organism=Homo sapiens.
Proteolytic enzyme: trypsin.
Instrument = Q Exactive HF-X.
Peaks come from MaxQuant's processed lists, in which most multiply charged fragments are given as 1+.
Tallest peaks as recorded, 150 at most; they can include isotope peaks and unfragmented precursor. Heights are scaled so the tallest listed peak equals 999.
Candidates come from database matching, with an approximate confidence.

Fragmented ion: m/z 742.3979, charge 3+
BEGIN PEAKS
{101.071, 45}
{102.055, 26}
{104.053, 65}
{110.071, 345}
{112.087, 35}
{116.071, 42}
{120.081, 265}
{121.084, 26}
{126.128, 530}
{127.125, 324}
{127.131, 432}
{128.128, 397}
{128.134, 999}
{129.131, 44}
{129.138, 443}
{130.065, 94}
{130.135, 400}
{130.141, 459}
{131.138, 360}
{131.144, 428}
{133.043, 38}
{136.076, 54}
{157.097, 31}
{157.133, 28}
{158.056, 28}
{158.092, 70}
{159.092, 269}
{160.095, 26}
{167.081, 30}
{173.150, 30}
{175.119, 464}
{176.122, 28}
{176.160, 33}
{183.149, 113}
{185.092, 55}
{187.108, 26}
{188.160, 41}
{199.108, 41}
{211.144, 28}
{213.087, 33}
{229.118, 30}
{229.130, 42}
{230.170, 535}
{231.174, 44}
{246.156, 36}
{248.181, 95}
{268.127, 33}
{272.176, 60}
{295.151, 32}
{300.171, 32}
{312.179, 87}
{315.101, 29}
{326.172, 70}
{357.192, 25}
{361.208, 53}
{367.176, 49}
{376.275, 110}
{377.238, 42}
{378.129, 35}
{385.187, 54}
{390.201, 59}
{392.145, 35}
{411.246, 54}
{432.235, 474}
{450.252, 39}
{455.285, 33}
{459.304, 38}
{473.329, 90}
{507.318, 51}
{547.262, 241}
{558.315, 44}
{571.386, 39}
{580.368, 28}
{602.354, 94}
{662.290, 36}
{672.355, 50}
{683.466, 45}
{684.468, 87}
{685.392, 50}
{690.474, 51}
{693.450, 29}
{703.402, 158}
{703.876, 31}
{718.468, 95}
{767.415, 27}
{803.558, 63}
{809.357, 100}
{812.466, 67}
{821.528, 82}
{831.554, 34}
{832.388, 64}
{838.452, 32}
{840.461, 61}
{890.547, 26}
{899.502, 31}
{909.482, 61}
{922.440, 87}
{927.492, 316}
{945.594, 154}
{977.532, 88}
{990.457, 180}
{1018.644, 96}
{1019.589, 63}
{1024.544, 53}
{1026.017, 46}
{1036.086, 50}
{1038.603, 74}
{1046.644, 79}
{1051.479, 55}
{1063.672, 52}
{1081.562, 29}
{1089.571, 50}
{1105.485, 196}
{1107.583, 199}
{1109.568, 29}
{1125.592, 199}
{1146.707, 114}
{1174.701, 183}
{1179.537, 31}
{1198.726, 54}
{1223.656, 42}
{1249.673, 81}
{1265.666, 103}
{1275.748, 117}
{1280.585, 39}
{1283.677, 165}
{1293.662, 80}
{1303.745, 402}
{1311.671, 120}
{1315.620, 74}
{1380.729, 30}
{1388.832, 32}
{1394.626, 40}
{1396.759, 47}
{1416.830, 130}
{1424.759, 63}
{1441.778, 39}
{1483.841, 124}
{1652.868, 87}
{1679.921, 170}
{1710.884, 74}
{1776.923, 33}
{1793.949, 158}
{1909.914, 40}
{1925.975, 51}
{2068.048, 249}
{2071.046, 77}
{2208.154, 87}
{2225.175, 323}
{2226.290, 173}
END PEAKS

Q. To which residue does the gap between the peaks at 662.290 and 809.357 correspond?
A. Measured gap 147.067 versus residue mass 147.068: a match to phenylalanine (F).

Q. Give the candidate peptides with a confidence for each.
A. {"(+229.16)-MK(+229.16)LNTQEIFDDWAR": "99%"}

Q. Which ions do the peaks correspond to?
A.
101.071  immonium Q
102.055  immonium E
104.053  immonium M
112.087  immonium R-NH3
120.081  immonium F
121.084  immonium F 13C
126.128  tag reporter
127.125  tag reporter
127.131  tag reporter
128.128  tag reporter
128.134  tag reporter
129.131  tag reporter
129.138  tag reporter
130.135  tag reporter
130.141  tag reporter
131.138  tag reporter
131.144  tag reporter
158.092  y1-NH3+
159.092  immonium W
160.095  immonium W 13C
175.119  y1+
176.122  y1+ 13C
229.130  y2-NH3+
230.170  tag ion
231.174  tag ion 13C
246.156  y2+
361.208  b1+
378.129  FDD internal
390.201  EIF internal
432.235  y3+
547.262  y4+
662.290  y5+
690.474  a2+
718.468  b2+
803.558  a3+
809.357  y6+
831.554  b3+
922.440  y7+
945.594  b4+
1018.644  a5+
1046.644  b5+
1051.479  y8+
1146.707  a6+
1174.701  b6+
1179.537  y9+
1275.748  a7+
1280.585  y10+
1303.745  b7+
1388.832  a8+
1394.626  y11+
1416.830  b8+
1776.923  b11-NH3+
1793.949  b11+
2225.175  precursor+